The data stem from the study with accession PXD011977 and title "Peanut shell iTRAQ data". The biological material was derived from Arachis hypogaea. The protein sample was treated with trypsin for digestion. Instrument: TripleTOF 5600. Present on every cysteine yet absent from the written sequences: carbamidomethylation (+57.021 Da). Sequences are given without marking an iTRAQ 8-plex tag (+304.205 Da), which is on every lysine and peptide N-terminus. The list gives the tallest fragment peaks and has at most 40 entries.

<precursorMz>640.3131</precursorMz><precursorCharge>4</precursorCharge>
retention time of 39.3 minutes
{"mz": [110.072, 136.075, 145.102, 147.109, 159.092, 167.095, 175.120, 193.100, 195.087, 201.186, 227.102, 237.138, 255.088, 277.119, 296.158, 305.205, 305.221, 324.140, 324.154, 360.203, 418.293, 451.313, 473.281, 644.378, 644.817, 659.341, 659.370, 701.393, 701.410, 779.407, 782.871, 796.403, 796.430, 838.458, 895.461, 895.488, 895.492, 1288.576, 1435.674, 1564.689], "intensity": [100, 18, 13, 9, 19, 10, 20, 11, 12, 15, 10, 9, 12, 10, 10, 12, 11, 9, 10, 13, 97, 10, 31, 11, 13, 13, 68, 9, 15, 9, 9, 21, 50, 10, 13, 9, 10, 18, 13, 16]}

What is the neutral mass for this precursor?
2557.223 Da, the result of (m/z minus 1.00728) times 4.

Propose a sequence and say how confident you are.
LPEGHGYDDFEVVHWLANR 99%

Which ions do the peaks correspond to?
110.072 (immonium H), 136.075 (immonium Y), 159.092 (immonium W), 175.120 (y_1), 195.087 (int GH), 227.102 (int PE), 277.119 (int FE), 360.203 (y_3), 418.293 (b_1), 473.281 (y_4), 644.817 (b_9^2), 659.370 (y_5), 701.410 (b_4), 779.407 (y_6-NH3), 782.871 (b_11^2), 796.430 (y_6), 838.458 (b_5), 895.488 (y_7), 895.492 (b_6), 1435.674 (b_10)

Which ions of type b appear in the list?
b1, b4, b5, b6, b9, b10 and b11.